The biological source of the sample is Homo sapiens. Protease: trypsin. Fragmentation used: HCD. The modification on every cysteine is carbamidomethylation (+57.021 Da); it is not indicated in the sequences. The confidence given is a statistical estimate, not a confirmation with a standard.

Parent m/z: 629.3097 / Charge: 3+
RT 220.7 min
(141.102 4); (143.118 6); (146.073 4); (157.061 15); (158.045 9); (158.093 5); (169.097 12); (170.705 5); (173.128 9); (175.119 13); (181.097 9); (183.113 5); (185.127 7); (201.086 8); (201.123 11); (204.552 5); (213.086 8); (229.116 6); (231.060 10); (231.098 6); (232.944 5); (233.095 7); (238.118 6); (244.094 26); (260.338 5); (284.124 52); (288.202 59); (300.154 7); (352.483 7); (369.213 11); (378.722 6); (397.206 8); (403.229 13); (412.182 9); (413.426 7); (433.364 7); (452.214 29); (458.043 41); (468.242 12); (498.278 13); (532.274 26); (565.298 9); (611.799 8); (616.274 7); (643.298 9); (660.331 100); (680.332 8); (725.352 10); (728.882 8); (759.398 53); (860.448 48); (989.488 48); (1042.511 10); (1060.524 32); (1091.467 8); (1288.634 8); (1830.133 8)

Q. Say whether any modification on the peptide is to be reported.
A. Yes, the peptide carries deamidation on Q11.

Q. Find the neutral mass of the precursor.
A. Multiplying (m/z − 1.00728) by 3 gives a neutral mass of 1884.907 Da.

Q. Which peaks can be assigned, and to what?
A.
y1 175.119
y2 288.202
y3 403.229
y4 532.274
y5 660.331
y6 759.398
y7 860.448
y8 989.488
y9 1060.524
y11 1288.634
y1-NH3 158.093
y5-NH3 643.298
y9-H2O 1042.511
b2-H2O 157.061
b3-H2O 244.094
b5-H2O 412.182
internal-PA-CO 141.102
internal-PA 169.097
internal-TV-CO 173.128
internal-TV-H2O 183.113
internal-IA 185.127
internal-AQ[Deamidated] 201.086
internal-TV 201.123
internal-Q[Deamidated]T-H2O 213.086
internal-DI 229.116
internal-Q[Deamidated]T 231.098
internal-PAD 284.124
internal-ADI 300.154
internal-PADI 397.206
internal-PAPAD 452.214
internal-PADIA 468.242
internal-PAPADI 565.298

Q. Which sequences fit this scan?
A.
1) SSSPAPADIAQ[Deamidated]TVQEDLR: 0.99

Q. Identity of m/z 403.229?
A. It is y3 at m/z 403.229: the last 3 residues (DLR), charge 1+.

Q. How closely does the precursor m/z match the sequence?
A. The expected m/z is 629.3094, making the error +0.4 ppm.

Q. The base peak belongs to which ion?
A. m/z: 660.331 | Ion: y5 | Description: the last 5 residues (QEDLR), charge 1+

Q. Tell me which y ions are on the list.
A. y1, y2, y3, y4, y5, y6, y7, y8, y9 and y11.